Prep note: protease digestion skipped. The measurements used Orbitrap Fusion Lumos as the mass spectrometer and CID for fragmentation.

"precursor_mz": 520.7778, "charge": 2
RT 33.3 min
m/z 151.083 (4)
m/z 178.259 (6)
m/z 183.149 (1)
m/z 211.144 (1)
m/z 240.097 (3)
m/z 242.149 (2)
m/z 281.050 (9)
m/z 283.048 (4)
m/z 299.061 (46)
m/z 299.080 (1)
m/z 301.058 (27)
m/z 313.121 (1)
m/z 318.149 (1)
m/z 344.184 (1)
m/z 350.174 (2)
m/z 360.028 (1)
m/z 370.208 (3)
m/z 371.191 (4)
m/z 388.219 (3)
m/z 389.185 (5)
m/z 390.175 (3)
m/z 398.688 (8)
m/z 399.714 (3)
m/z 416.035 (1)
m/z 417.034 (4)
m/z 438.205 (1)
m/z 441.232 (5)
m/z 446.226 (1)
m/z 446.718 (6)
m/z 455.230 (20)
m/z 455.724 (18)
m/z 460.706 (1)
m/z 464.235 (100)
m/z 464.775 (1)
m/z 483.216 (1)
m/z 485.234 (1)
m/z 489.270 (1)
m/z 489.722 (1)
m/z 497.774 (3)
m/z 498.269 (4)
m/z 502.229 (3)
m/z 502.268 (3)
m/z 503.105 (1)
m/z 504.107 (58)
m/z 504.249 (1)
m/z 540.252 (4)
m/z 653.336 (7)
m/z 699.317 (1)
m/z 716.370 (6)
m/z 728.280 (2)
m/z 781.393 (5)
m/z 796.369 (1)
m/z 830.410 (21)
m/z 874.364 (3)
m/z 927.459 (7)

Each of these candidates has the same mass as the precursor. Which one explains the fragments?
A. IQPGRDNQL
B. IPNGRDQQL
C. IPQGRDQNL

Candidate B, IPNGRDQQL. For the b and y ions, the match counts are 5 for A, 9 for B and 5 for C.

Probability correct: 0.99
Peak identities: a2 (183.149), b2 (211.144), y2-H2O (242.149), y6-NH3²⁺ (350.174), y3-H2O (370.208), y3-NH3 (371.191), y3 (388.219), b8-H2O²⁺ (446.226), b8-NH3²⁺ (446.718), b8²⁺ (455.230), y8-NH3²⁺ (455.724), y8²⁺ (464.235), y4-H2O (485.234), int PNGRD (540.252), b6 (653.336), y6 (716.370), b7 (781.393), y7 (830.410), y8 (927.459)